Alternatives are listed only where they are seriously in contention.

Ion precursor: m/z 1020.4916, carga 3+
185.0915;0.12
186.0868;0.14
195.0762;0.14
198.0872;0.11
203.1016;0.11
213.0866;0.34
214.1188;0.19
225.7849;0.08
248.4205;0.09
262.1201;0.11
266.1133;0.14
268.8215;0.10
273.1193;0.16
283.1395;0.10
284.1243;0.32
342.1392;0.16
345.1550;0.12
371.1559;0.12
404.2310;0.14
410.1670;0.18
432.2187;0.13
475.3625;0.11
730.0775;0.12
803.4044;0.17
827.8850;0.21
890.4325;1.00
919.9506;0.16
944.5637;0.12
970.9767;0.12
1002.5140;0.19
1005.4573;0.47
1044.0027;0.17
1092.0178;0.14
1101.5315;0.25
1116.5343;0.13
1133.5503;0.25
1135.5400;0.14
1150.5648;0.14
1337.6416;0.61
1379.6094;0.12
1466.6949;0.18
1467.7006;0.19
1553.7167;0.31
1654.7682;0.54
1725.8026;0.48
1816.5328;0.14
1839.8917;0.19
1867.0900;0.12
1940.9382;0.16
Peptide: ETASGQSVVNFTLATSEGFKDSSGNLQER [90%]
Formula: C128H203N37O50 | Calculated mass: 3058.4480 Da | Mass error: +1.6 ppm | Share of listed intensity explained: 67% | Protein match: Single-stranded DNA-binding protein 1 (ssb1, Q8KB47) | Protein's organism: Chlorobaculum tepidum | Precursor neutral mass: 3058.453 Da | Residues whose order the peaks leave open: E1-V8, V9-N10, F11-T12, G18-F19, S23-L26, Q27-R29
Identified fragments: y3 = 432.2187; y7 = 803.4044; y8 = 890.4325; y9 = 1005.4573; y10 = 1133.5503; y12 = 1337.6416; y13 = 1466.6949; y14 = 1553.7167; y15 = 1654.7682; y15^2 = 827.8850; y16 = 1725.8026; y17^2 = 919.9506; y19^2 = 1044.0027; y21^2 = 1150.5648; y10-17 = 1116.5343; y20-18^2 = 1092.0178; b2-18 = 213.0866; b3-18 = 284.1243; b4-18 = 371.1559; a2 = 203.1016; internal-GQ = 186.0868; internal-VN = 214.1188; internal-NF = 262.1201; internal-SGQ = 273.1193; y13+i = 1467.7006

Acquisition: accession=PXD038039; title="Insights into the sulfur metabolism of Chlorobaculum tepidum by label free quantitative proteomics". Sample origin: Chlorobaculum tepidum TLS. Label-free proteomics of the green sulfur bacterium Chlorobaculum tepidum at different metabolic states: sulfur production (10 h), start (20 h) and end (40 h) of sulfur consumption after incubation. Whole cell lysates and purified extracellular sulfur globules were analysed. Sample conditions: material: whole cell lysate; time: 40 hours post incubation. Proteins were proteolysed with trypsin. MS2 fragmentation method: HCD.